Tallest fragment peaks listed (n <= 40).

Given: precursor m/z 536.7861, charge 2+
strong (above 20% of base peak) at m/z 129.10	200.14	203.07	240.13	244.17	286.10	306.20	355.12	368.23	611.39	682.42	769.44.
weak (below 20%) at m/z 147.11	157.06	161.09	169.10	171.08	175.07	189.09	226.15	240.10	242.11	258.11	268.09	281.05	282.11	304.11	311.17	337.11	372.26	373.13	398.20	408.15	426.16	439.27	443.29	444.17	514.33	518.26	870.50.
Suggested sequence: N[Deamidated]STSAPAAKPK, very high
PTMs: deamidation on N1
Formula: C45H77N13O17
Mass error: +1.5 ppm
Explained intensity: 77%
Bonds covered: 9 of 10
Order not fixed by the main ion series: N1-S2
Annotated peaks:
129.10  y1-H2O
147.11  y1
161.09  ST-CO internal
169.10  AP internal
171.08  ST-H2O internal
175.07  a2
189.09  ST internal
200.14  AK internal
203.07  b2
226.15  y2-H2O
240.13  APA internal
244.17  y2
286.10  b3-H2O
304.11  b3
306.20  y6++
311.17  APAA internal
368.23  PAAK internal
372.26  y3
373.13  b4-H2O
443.29  y4
444.17  b5-H2O
514.33  y5
611.39  y6
682.42  y7
870.50  y9

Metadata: The sample comes from Homo sapiens. Recorded for this sample: clinical group: histologically normal; time: adult; material: ovary; extract: basic reversed-phase peptide fractionation; method: basic reversed-phase fractionation, LTQ Orbitrap Elite; fraction: 08. Ion dissociation was performed by HCD.